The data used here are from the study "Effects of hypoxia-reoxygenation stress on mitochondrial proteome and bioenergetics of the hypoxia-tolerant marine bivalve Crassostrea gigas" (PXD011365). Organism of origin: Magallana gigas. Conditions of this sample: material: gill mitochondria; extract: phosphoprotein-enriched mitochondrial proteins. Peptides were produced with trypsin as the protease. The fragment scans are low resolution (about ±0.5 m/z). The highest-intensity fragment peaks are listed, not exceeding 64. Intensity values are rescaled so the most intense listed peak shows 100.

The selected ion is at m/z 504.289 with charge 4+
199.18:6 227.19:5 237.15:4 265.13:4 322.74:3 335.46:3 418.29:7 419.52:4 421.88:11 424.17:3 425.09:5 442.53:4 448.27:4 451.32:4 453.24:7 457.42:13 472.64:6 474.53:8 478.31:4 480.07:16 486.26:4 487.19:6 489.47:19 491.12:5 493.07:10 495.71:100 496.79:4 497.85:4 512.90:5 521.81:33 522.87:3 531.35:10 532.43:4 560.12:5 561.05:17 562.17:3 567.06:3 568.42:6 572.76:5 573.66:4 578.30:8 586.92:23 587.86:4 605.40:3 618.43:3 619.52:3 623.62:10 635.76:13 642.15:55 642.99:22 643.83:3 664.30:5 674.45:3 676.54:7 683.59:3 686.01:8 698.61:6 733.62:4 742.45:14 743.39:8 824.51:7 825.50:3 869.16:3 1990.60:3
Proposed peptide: KIDRPGNYVEPTIITGLK
Confidence in the match: confident, 99%
Close rivals: none
Modified residues: none | Elemental formula: C91H152N24O27 | Calculated mass: 2013.1259 Da | Bonds covered: 7 of 17 | Protein match: aldehyde dehydrogenase (NAD(+)) (CGI_10015523, K1RNB6) | Species: Magallana gigas | Measured neutral mass: 2013.127 Da | Order not shown by the fragments: K1-G6, N7-V9, T15-K18
Annotation:
199.18 6 ?
227.19 5 ?
237.15 4 ?
265.13 4 ?
322.74 3 y6++
335.46 3 ?
418.29 7 y4
419.52 4 ?
421.88 11 y8++
424.17 3 ?
425.09 5 ?
442.53 4 ?
448.27 4 ?
451.32 4 ?
453.24 7 ?
457.42 13 ?
472.64 6 ?
474.53 8 ?
478.31 4 ?
480.07 16 ?
486.26 4 y9++
487.19 6 ?
489.47 19 b13-H2O+++
491.12 5 ?
493.07 10 ?
495.71 100 b13+++
496.79 4 ?
497.85 4 ?
512.90 5 ?
521.81 33 b9++
522.87 3 ?
531.35 10 y5
532.43 4 y5 13C
560.12 5 ?
561.05 17 b15-H2O+++ or b15-NH3+++
562.17 3 ?
567.06 3 ?
568.42 6 ?
572.76 5 ?
573.66 4 ?
578.30 8 ?
586.92 23 b10++
587.86 4 ?
605.40 3 ?
618.43 3 ?
619.52 3 ?
623.62 10 b17+++ or y17-H2O+++
635.76 13 b11++
642.15 55 ?
642.99 22 ?
643.83 3 ?
664.30 5 ?
674.45 3 y12++
676.54 7 ?
683.59 3 ?
686.01 8 b12++
698.61 6 ?
733.62 4 ?
742.45 14 b13++ or y14-H2O++
743.39 8 ?
824.51 7 y8-H2O
825.50 3 ?
869.16 3 b16-H2O++
1990.60 3 ?